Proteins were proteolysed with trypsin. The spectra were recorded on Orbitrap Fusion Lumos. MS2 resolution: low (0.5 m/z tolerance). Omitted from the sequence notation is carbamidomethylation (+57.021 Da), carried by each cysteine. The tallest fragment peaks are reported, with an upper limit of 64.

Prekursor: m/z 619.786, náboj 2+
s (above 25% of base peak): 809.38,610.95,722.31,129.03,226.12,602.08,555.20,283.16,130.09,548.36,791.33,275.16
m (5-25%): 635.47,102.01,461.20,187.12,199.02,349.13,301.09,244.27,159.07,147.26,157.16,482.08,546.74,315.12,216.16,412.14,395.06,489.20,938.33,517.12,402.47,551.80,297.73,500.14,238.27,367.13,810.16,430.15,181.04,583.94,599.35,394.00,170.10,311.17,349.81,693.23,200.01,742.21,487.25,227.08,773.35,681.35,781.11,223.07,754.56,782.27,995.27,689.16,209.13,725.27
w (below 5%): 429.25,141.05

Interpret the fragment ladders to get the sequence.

The precursor m/z of 619.786 at charge 2+ translates to a neutral mass of 1237.557 Da.

The y-ion series, read from the C-terminus, with a start of 19.018 (water plus a proton):
y1 147.26: +128.24 = K/Q
y2 275.16: +127.90 = K/Q
y3 461.20: +186.04 = W
y4 548.36: +87.16 = S
y5 635.47: +87.11 = S
y6 722.31: +86.84 = S
y7 809.38: +87.07 = S
y8 938.33: +128.95 = E
y9 995.27: +56.94 = G
Gap from the last y ion to MH+: 243.29 = maybe D + K/Q, or E + N, or G + W, or R + S; order not shown

Series: b; read from: N-terminus; start: a proton (1.007):
b2 244.27: +243.26 = maybe D + K/Q, or E + N, or G + W, or R + S; order not shown
b3 301.09: +56.82 = G
b4 430.15: +129.06 = E
b5 517.12: +86.97 = S

Partial sequence: [gap 243.26]GESSSSW(K/Q)(K/Q).

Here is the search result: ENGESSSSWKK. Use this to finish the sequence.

Gap 243.26 -> EN (243.086)
Whole peptide: calculated 1237.557 Da, measured 1237.557.

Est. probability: 99%
Ion assignments:
m/z 147.26: y1
m/z 275.16: y2
m/z 461.20: y3
m/z 548.36: y4
m/z 635.47: y5
m/z 722.31: y6
m/z 809.38: y7
m/z 938.33: y8
m/z 995.27: y9
m/z 555.20: y10++
m/z 244.27: b2
m/z 301.09: b3
m/z 430.15: b4
m/z 517.12: b5
m/z 129.03: y1-H2O
m/z 791.33: y7-H2O
m/z 226.12: b2-H2O
m/z 283.16: b3-H2O
m/z 412.14: b4-H2O
m/z 500.14: b5-NH3
m/z 102.01: a1
m/z 216.16: a2
m/z 610.95: precursor-H2O++
m/z 159.07: imm(W)